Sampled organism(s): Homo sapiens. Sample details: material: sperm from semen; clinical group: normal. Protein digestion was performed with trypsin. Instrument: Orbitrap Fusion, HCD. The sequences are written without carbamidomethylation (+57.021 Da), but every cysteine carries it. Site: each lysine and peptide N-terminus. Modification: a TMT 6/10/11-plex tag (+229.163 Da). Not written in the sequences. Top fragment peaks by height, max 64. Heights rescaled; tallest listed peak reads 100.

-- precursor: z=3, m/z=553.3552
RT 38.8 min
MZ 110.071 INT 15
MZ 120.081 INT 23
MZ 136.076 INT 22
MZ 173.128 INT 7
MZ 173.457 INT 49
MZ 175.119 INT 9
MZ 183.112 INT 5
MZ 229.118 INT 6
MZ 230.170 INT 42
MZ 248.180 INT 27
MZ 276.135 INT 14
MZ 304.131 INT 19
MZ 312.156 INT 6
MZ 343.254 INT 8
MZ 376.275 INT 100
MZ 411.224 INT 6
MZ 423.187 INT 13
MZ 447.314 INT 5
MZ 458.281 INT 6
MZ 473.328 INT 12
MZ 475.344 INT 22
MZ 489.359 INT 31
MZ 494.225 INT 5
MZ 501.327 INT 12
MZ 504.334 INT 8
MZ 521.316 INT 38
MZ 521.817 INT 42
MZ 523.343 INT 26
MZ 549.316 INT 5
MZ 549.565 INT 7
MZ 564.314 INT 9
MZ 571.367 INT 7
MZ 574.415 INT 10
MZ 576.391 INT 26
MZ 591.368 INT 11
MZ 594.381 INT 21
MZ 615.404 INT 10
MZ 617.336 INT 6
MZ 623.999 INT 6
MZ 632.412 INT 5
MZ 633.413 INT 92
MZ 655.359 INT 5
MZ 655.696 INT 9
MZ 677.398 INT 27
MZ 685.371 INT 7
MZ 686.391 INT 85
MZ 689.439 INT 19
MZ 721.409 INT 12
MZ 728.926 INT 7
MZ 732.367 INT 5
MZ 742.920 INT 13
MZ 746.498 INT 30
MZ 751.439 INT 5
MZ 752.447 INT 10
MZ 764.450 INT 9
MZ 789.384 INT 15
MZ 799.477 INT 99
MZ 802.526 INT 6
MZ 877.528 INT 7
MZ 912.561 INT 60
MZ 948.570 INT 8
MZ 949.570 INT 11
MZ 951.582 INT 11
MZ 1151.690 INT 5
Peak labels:
376.28 y1
799.48 b5
633.41 y4
686.39 b4
912.56 b6
230.17 whole tag
489.36 y2
746.50 y5
576.39 y3
615.40 y4-H2O
571.37 b3
458.28 b2
229.12 int. LD
1151.69 b9-H2O
Likeliest peptide: DLLDLLLGSLK
Estimated confidence: very high, 98%
Modifications: only the fixed ones
Formula: C71[13C]8H138N14[15N]2O21
Error: +0.4 ppm
Intensity explained: 48%
Protein: Maestro heat-like repeat-containing protein family member 7 (MROH7, Q68CQ1)
Residues: 814-824
Species: Homo sapiens
Residues the ladder does not order: D1-L2